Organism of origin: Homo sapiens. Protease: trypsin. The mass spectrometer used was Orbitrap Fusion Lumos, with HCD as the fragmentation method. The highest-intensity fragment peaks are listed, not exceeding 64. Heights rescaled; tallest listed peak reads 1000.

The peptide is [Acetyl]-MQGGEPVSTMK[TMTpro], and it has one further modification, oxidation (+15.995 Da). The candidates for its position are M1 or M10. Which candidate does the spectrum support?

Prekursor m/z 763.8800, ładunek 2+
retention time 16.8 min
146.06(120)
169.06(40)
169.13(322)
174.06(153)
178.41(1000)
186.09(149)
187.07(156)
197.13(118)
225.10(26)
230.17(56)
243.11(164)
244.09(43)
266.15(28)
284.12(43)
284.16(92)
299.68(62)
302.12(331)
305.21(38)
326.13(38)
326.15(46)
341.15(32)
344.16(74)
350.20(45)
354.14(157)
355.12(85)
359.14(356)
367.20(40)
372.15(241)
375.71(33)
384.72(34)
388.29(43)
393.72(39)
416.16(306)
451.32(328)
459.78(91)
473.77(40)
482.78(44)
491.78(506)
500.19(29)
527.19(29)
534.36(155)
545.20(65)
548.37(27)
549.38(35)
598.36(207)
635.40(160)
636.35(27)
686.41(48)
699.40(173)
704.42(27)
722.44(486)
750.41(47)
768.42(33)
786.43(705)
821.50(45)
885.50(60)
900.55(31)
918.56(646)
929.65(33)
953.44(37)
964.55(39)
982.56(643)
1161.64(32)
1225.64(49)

Answer: M10 ([Acetyl]-MQGGEPVSTM[Oxidation]K[TMTpro]). The fragment evidence, y6^2+ at 491.78, y4 at 786.43 and y6 at 982.56, agrees with M10 but not with M1.

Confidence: 99%
Explained peaks: 451.32 y1; 598.36 y2; 699.40 y3; 786.43 y4; 885.50 y5; 982.56 y6; 491.78 y6^2+; 1225.64 y9; 174.06 b1; 302.12 b2; 359.14 b3; 416.16 b4; 545.20 b5; 534.36 y2-CH4SO; 635.40 y3-CH4SO; 722.44 y4-CH4SO; 768.42 y4-H2O; 821.50 y5-CH4SO; 918.56 y6-CH4SO; 964.55 y6-H2O; 459.78 y6-CH4SO^2+; 482.78 y6-H2O^2+; 1161.64 y9-CH4SO; 527.19 b5-H2O; 146.06 a1; 169.06 int(GE-H2O); 169.13 int(PV-CO); 186.09 int(QG); 187.07 int(GE); 197.13 int(PV); 243.11 int(QGG); 244.09 int(GGE); 266.15 int(PVS-H2O); 284.12 int(GEP); 284.16 int(PVS); 341.15 int(GGEP); 372.15 int(QGGE); 305.21 tag ion